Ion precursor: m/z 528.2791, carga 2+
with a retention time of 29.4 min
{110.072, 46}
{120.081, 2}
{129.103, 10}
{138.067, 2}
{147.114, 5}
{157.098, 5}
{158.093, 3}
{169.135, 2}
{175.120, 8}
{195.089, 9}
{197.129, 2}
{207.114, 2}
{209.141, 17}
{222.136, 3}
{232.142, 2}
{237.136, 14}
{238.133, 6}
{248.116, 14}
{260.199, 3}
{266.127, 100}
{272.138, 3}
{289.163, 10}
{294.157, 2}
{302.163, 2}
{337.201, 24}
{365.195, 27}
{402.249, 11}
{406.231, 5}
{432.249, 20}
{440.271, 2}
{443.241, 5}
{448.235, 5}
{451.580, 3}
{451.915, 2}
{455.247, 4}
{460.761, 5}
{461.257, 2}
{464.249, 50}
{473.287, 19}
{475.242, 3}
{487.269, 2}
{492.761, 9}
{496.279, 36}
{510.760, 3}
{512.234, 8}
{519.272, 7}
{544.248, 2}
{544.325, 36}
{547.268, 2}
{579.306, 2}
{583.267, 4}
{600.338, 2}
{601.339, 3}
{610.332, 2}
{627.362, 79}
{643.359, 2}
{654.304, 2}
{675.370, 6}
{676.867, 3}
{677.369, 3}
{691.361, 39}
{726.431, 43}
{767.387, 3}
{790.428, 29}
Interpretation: AGHVM(+15.99)AALGGR
Match probability: 0.99
Other candidates: none in contention
PTMs: oxidation on M5; Elemental formula: C43H74N16O13S; Bond coverage: 10 of 10; Taxon: Homo sapiens; Neutral mass: 1054.544 Da
Interpreted peaks: Imm-H 110.072, y1-NH3 158.093, y1 175.120, internal GH 195.089, internal HV-CO 209.141, y2 232.142, internal HV 237.136, a3 238.133, b3-H2O 248.116, b3 266.127, y3-NH3 272.138, y3 289.163, internal GHV 294.157, a4 337.201, b4 365.195, y4 402.249, y9-CH4SO^2 432.249, b5-CH4SO 448.235, y10-CH4SO^2 460.761, y9^2 464.249, y5 473.287, y10^2 492.761, p-CH4SO^2 496.279, b5 512.234, p-H2O^2 519.272, y6 544.325, b6 583.267, y7-CH4SO 627.362, b7 654.304, y7 691.361, y8-CH4SO 726.431, b8 767.387, y8 790.428

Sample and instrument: The sample was taken from Homo sapiens. Proteolytic enzyme: trypsin. Fragmented by HCD.